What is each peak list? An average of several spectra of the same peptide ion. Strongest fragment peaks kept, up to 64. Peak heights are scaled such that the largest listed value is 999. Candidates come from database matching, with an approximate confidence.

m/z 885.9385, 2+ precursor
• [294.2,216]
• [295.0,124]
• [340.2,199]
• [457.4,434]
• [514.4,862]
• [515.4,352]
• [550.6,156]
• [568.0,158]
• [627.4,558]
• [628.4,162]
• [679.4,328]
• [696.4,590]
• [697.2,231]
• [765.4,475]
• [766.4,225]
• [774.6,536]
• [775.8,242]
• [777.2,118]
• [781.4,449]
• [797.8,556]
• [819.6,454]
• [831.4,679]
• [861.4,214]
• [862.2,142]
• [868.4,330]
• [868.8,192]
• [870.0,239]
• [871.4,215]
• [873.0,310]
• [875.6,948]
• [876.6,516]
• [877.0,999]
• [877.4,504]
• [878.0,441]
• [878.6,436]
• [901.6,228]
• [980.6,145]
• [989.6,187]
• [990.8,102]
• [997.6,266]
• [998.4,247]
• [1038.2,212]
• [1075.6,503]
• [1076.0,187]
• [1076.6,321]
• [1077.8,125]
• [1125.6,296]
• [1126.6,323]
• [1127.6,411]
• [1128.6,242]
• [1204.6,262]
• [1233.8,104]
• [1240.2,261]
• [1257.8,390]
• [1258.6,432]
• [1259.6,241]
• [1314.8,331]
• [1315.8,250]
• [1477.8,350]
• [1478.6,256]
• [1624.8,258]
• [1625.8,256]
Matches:
- E(pyro)VQNNESLTFLGYFK, confident, 99%
PTMs: cyclisation to pyroglutamate on E1
Monoisotopic mass: 1769.8625 Da
Intensity explained: 53%
Cleavages seen: 9 of 14
Fragment annotation: parent-H2O++ (877.0) | y7 (875.6) | y4 (514.4) | b6 (696.4) | y5 (627.4) | y6 (774.6) | y7 13C (876.6) | y9 (1075.6) | b7-H2O (765.4) | y3 (457.4) | b10-NH3 (1127.6) | b11 (1257.8) | y4 13C (515.4) | b13 (1477.8) | b12 (1314.8) | b6-NH3 (679.4) | b10-H2O (1126.6) | b9 (997.6) | y10 (1204.6) | b14 (1624.8) | b14 13C (1625.8) | b12 13C (1315.8) | b10-NH3 13C (1128.6) | y2 (294.2) | y5 13C (628.4) | b9-NH3 (980.6)

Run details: Species sampled: Danio rerio. Peptide fragmentation: CID. Fragment masses are of low resolution, good to about 0.5 m/z.